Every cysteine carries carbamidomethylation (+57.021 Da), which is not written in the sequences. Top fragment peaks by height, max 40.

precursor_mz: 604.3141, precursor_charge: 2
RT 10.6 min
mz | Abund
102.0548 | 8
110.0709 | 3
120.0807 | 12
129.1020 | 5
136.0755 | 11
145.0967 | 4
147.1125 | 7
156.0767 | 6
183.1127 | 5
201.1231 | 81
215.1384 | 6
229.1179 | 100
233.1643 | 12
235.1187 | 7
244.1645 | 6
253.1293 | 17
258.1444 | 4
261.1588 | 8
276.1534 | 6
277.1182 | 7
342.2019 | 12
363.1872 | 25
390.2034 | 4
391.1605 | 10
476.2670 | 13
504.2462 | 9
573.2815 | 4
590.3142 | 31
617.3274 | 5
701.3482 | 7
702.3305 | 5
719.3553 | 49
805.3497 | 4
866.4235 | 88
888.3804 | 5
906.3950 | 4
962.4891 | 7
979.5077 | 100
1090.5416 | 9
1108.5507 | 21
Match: VELFENLSEK
Confidence in the match: 99%
Molecular formula: C54H86N12O19; Monoisotopic mass: 1206.6132 Da; Precursor mass error: +0.4 ppm; Matched intensity: 89%; Bond coverage: 9 of 9; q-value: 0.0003; Observed mass: 1206.614 Da
Marked peaks: y1 at 147.1125, y2 at 276.1534, y3 at 363.1872, y4 at 476.2670, y5 at 590.3142, y6 at 719.3553, y7 at 866.4235, y8 at 979.5077, y9 at 1108.5507, b2 at 229.1179, b3 at 342.2019, y1-H2O at 129.1020, y2-H2O at 258.1444, y5-NH3 at 573.2815, y6-H2O at 701.3482, y6-NH3 at 702.3305, y8-NH3 at 962.4891, y9-H2O at 1090.5416, a2 at 201.1231, int(LF-CO) at 233.1643, int(LF) at 261.1588, int(FE) at 277.1182, int(ELF) at 390.2034, int(FEN) at 391.1605, int(LFEN) at 504.2462, immonium E at 102.0548, immonium F at 120.0807

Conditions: Sample conditions: material: cells. Proteolysis: trypsin. Note that the instrument was Orbitrap Fusion Lumos.